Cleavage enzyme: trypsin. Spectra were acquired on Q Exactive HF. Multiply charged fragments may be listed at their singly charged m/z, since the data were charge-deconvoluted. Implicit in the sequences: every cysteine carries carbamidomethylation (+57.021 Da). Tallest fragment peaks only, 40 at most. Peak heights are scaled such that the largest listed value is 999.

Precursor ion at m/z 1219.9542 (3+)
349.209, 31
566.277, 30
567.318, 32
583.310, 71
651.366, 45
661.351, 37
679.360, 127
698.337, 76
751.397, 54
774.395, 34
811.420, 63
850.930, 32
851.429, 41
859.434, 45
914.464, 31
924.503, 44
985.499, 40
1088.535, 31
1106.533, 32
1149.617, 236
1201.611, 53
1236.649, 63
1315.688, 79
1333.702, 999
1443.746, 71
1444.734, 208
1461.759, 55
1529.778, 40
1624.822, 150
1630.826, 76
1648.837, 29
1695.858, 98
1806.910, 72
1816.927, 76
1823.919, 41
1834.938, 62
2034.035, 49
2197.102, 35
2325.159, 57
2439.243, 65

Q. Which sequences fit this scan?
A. MSLPHIPEGGSIINTTSVQAYQPSPQLLDYATTK - 99%

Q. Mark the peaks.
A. {"349.209": "y3", "566.277": "b5", "567.318": "int. PQLLD", "583.310": "y5", "651.366": "a6", "661.351": "b6-H2O", "679.360": "b6", "698.337": "y6", "774.395": "b15²⁺", "811.420": "y7", "859.434": "b17-H2O²⁺", "924.503": "y8", "1106.533": "b11", "1149.617": "y10", "1201.611": "b12-H2O", "1236.649": "y11", "1315.688": "y12-H2O", "1333.702": "y12", "1443.746": "y13-H2O", "1444.734": "y13-NH3", "1461.759": "y13", "1529.778": "b15-H2O", "1624.822": "y14", "1630.826": "b16-H2O", "1648.837": "b16", "1695.858": "y15", "1816.927": "b18-H2O", "1823.919": "y16", "1834.938": "b18", "2034.035": "b20", "2197.102": "b21", "2325.159": "b22", "2439.243": "y22"}

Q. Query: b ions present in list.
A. b5, b6, b11, b15, b16, b18, b20, b21 and b22.